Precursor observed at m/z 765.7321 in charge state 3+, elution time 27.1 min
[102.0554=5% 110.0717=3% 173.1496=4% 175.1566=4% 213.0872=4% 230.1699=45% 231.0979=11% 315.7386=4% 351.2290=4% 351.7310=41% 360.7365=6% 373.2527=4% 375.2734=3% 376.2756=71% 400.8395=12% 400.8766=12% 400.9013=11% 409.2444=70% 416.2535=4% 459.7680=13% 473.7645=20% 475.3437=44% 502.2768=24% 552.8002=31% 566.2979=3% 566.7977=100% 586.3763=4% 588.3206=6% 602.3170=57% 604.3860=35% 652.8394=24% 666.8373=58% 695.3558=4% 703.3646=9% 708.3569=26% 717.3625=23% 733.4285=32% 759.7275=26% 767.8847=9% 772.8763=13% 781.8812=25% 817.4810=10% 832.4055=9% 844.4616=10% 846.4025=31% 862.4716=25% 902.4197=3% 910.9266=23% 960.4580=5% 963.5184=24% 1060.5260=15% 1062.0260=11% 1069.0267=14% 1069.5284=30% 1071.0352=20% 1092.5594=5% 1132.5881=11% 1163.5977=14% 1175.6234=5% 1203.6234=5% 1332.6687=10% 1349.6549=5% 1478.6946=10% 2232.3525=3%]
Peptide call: [TMT6plex]-K[TMT6plex]DDEGEAETEEEVK[TMT6plex] (confidence 99%)
Error: +0.5 ppm | Bonds covered: 12 of 13 | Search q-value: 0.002
Assignments: 102.06 = Imm-E; 213.09 = int(ET-18); 230.17 = tag ion; 231.10 = int(ET); 351.73 = b_2^2; 376.28 = y_1; 409.24 = b_3^2; 473.76 = b_4^2; 475.34 = y_2; 502.28 = b_5^2; 566.80 = b_6^2; 586.38 = y_3-18; 602.32 = b_7^2; 604.39 = y_3; 666.84 = b_8^2; 708.36 = b_9-18^2; 717.36 = b_9^2; 733.43 = y_4; 759.73 = prec-18^3; 772.88 = b_10-18^2; 781.88 = b_10^2; 817.48 = b_3; 844.46 = y_5-18; 846.40 = b_11^2; 862.47 = y_5; 902.42 = b_12-17^2; 910.93 = b_12^2; 960.46 = b_13^2; 963.52 = y_6; 1092.56 = y_7; 1132.59 = b_6; 1163.60 = y_8; 1175.62 = a_7; 1203.62 = b_7; 1332.67 = b_8; 1349.65 = y_10; 1478.69 = y_11

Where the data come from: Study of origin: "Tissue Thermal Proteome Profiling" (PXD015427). The sample material stems from Rattus norvegicus. Proteins were subjected to digestion with trypsin. The fragmentation method was HCD, and the measurements were made on Q Exactive.